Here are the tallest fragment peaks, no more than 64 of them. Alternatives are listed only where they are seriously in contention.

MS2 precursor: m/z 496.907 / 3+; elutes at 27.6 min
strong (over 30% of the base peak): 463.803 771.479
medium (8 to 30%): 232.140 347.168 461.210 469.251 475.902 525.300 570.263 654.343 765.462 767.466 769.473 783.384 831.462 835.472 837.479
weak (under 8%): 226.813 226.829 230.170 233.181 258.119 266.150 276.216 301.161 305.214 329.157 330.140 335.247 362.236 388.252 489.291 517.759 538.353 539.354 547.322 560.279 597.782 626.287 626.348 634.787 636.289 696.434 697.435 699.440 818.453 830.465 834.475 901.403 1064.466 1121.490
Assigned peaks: 232.140 [y2], 305.214 [tag ion], 329.157 [y3-NH3], 362.236 [b1], 525.300 [b2], 626.348 [a3], 654.343 [b3], 783.384 [b4]
Matches:
- (tmtpro)-GYEEM(ox)VNNGR, 0.98
Modifications: a TMTpro tag on the N-terminus and oxidation on M5 | Formula: C55[13C]7H98N16[15N]2O22S | Calculated monoisotopic mass: 1487.6999 Da | Intensity explained: 18% | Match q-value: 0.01 | Precursor neutral mass: 1487.699 Da | Stretches of unproven order: M5-N8, G9-R10

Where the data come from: Peptides were generated by digestion with trypsin. The data come from Orbitrap Fusion Lumos.